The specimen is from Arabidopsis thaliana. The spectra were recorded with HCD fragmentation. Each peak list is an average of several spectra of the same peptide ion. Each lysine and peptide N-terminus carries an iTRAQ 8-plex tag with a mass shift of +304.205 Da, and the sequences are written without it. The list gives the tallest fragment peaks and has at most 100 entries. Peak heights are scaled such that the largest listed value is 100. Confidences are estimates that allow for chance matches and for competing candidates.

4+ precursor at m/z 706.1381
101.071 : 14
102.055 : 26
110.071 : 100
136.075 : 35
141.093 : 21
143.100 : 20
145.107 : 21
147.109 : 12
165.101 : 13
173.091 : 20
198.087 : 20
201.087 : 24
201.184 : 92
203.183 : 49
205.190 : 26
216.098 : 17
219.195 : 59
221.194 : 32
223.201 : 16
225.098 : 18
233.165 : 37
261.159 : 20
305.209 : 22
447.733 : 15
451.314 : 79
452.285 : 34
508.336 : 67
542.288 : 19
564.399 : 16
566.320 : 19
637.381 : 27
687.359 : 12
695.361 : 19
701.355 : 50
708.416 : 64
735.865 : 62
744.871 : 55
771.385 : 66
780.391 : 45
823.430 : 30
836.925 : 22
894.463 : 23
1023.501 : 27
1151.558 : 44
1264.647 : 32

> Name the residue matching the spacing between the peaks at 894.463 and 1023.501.
Between the peaks lies a gap of 129.038, matching glutamate (E), for which the residue mass is 129.043.

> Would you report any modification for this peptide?
Modifications to report: none.

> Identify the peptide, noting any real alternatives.
FNEQAEQIHSAIINTIAEGK
Est. probability: 0.99

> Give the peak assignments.
451.314 is y(1), 508.336 is y(2), 637.381 is y(3), 708.416 is y(4), 452.285 is b(1), 566.320 is b(2), 695.361 is b(3), 823.430 is b(4), 894.463 is b(5), 1023.501 is b(6), 1151.558 is b(7), 1264.647 is b(8), 701.355 is b(9) 2+, 744.871 is b(10) 2+, 780.391 is b(11) 2+, 836.925 is b(12) 2+, 735.865 is b(10)-H2O 2+, 771.385 is b(11)-H2O 2+, 173.091 is internal AE-CO, 198.087 is internal NT-H2O, 201.087 is internal AE, 216.098 is internal NT, 225.098 is internal HS, 101.071 is immonium Q, 102.055 is immonium E, 110.071 is immonium H, 305.209 is tag ion

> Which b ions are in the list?
b1, b2, b3, b4, b5, b6, b7, b8, b9, b10, b11 and b12.